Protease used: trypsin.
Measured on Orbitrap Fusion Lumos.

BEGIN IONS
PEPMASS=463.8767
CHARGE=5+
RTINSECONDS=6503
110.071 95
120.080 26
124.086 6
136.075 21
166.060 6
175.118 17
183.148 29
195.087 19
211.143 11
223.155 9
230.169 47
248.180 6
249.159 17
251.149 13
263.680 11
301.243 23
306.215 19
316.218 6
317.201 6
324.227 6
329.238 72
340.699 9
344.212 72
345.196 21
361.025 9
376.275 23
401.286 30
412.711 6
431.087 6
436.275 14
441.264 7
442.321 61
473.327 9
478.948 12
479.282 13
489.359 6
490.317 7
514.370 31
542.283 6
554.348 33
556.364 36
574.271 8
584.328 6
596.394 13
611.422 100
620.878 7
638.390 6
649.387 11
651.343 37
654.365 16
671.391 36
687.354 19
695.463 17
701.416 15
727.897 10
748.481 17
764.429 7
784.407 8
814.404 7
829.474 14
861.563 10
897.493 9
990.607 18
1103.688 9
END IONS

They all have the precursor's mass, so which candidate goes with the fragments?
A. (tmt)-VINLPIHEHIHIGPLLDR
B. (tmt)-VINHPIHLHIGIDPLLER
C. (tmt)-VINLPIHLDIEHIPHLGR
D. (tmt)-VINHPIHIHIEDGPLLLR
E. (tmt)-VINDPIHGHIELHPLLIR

Option: E; peptide: (tmt)-VINDPIHGHIELHPLLIR. Matched fragment ions of the b and y series: 5 for A, 4 for B, 5 for C, 8 for D and 17 for E.

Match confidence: 0.99
Fragment ions: [(110.071, "immonium H"), (175.118, "y1"), (183.148, "int PI-CO"), (195.087, "int HG"), (211.143, "int PI"), (223.155, "int IH-CO"), (230.169, "cleaved tag"), (251.149, "int IH"), (301.243, "a1"), (306.215, "y5(2+)"), (324.227, "int PLL"), (329.238, "b1"), (401.286, "y3"), (442.321, "b2"), (478.948, "y12(3+)"), (479.282, "y12(3+) iso1"), (514.370, "y4"), (542.283, "int PIHGH"), (556.364, "b3"), (611.422, "y5"), (620.878, "y10(2+)"), (649.387, "y11(2+)"), (654.365, "b4-NH3"), (671.391, "b4"), (727.897, "b11(2+)"), (748.481, "y6"), (861.563, "y7"), (990.607, "y8"), (1103.688, "y9")]